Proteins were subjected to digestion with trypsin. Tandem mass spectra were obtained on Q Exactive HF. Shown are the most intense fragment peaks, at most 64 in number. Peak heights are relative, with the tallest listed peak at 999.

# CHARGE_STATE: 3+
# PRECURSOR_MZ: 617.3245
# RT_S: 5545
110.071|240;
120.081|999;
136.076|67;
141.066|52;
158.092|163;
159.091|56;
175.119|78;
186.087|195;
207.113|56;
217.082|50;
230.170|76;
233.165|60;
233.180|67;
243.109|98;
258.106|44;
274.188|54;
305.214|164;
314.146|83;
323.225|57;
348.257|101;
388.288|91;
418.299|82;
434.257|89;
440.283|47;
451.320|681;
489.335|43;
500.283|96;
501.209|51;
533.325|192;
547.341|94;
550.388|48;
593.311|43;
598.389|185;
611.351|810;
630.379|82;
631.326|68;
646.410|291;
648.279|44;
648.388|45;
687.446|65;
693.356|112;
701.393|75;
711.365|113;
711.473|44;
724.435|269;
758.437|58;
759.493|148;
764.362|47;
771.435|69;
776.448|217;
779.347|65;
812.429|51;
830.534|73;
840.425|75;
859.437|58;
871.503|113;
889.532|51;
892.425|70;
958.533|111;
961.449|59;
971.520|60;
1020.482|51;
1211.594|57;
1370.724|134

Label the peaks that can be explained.
mz,ion
120.081,immonium F
158.092,a2
186.087,b2
243.109,b3
305.214,tag ion
314.146,b4
451.320,y1
501.209,b6-NH3
611.351,y2
648.279,b7-NH3
724.435,y3
779.347,b8
871.503,y4
892.425,b9
958.533,y5
961.449,b10-H2O

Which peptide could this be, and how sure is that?
#1 NAGAFGFNISFLC[Carbamidomethyl]K[TMTpro] [99%]

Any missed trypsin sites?
Missed cleavages: none.

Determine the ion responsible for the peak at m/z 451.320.
m/z 451.320, ion y1, the last residue (K), charge 1+.

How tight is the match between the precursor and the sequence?
The theoretical value, m/z 617.3245, yields a relative error of 0.0 ppm.